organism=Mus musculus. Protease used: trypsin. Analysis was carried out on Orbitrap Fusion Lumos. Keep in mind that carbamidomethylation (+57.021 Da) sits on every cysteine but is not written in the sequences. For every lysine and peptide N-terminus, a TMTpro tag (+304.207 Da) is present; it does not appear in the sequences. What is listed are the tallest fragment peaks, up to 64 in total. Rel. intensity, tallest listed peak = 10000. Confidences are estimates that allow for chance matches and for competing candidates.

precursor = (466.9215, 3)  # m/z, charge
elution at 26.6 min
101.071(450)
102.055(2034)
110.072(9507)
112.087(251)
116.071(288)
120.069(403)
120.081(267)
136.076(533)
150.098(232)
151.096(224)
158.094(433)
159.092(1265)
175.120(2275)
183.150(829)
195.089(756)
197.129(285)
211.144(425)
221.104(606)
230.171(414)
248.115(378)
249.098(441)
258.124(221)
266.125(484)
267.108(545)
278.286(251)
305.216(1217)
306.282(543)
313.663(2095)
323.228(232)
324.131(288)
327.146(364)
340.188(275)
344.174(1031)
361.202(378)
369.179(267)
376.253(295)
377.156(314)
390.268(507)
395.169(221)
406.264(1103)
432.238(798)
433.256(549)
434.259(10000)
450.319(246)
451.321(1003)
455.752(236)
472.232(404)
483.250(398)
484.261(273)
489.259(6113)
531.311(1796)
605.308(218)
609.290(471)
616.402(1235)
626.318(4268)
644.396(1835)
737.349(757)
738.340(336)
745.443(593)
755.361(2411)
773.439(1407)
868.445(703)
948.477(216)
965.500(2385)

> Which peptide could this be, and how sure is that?
  EPLEHGAWR (very strong)

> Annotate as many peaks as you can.
b1+: 434.259
imm(H): 110.072
y4+: 489.259
y5+: 626.318
y6+: 755.361
y8+: 965.500
y1+: 175.120
y5++: 313.663
imm(E): 102.055
b3+: 644.396
b2+: 531.311
b4+: 773.439
imm(W): 159.092
a3+: 616.402
whole tag: 305.216
a1+: 406.264
y2-NH3+: 344.174
internal PL-CO: 183.150
y3+: 432.238
y6-H2O+: 737.349
internal HG: 195.089
y7+: 868.445
a4+: 745.443
internal EH: 267.108
internal HGA: 266.125
y5-NH3+: 609.290
internal EH-H2O: 249.098
y1-NH3+: 158.094
internal PL: 211.144
y4-NH3+: 472.232
y8++: 483.250
y2+: 361.202
y6-NH3+: 738.340
internal EHG: 324.131
internal PLE: 340.188
b6++: 484.261
y6-H2O++: 369.179
imm(R-NH3): 112.087
b5++: 455.752
internal AW: 258.124
internal EHGA: 395.169
internal PLEHGA: 605.308
y8-NH3+: 948.477

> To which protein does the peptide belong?
Proline-rich protein 7 (Prr7, Q3V0I2), residues 247 to 255.